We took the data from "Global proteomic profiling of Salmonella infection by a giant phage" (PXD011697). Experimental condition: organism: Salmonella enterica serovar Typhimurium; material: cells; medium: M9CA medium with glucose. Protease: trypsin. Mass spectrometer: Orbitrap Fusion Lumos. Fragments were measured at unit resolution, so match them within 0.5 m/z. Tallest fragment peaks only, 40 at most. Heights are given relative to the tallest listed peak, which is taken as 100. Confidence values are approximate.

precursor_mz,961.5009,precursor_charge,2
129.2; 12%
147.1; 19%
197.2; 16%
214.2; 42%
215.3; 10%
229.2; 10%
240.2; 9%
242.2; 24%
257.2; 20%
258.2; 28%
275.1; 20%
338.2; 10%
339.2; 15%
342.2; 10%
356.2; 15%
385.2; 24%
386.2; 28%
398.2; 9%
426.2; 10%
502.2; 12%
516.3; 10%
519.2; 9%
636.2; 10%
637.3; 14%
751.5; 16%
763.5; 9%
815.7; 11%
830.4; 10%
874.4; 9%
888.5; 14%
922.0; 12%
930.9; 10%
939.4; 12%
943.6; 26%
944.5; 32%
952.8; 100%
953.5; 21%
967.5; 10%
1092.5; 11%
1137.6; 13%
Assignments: y1+ (147.1); y2+ (275.1); y4+ (502.2); y7+ (830.4); y8+ (967.5); y10+ (1137.6); b2+ (242.2); b3+ (356.2); b10+ (1092.5); y2-H2O+ (257.2); y2-NH3+ (258.2); y3-H2O+ (385.2); y3-NH3+ (386.2); b3-H2O+ (338.2); b3-NH3+ (339.2); b4-NH3+ (426.2); a2+ (214.2); parent-H2O++ (952.8)
Likeliest peptide: QINSQTLGLDTLNVQQK with a sodium ion in place of a proton (+21.982 Da) (unlocalised), 90%
Neutral mass: 1920.987 Da